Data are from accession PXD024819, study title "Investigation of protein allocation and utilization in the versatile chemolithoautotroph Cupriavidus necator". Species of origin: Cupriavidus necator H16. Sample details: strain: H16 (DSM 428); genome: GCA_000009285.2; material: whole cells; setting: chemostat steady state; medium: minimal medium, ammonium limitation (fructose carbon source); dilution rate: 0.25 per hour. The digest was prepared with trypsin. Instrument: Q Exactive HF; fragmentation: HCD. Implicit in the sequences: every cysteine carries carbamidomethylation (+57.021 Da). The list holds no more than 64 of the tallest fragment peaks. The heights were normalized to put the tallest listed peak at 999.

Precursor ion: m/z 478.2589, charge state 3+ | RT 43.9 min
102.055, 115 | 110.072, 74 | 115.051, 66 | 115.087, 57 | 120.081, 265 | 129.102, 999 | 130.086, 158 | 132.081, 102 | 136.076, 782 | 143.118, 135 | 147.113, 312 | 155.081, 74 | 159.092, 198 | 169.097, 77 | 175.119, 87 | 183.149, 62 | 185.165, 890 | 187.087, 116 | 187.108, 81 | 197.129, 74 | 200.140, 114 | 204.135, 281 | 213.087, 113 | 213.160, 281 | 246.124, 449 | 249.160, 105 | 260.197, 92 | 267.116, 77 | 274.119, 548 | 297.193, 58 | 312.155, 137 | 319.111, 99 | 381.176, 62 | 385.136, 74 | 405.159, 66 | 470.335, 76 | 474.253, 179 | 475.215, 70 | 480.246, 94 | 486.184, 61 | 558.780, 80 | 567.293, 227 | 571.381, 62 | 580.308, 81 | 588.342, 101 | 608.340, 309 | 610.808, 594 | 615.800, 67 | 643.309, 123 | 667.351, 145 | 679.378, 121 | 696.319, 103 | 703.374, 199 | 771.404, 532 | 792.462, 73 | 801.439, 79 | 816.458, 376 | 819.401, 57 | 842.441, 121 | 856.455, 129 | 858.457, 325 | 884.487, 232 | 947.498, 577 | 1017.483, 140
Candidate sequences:
  VLSWMIDRVEGK (0.99)
Mods: none
Formula: C64H105N17O18S
Monoisotopic mass: 1431.7544 Da
Share of listed intensity explained: 46%
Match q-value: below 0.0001
Explained peaks:
102.055	imm(E)
129.102	y1-H2O
130.086	y1-NH3
147.113	y1
159.092	imm(W)
185.165	a2
187.108	y2-NH3
204.135	y2
213.160	b2
405.159	int. SWM
474.253	y8²⁺
558.780	y9-NH3²⁺
567.293	y9²⁺
588.342	y5
610.808	y10²⁺
667.351	y11²⁺
703.374	y6
816.458	y7
947.498	y8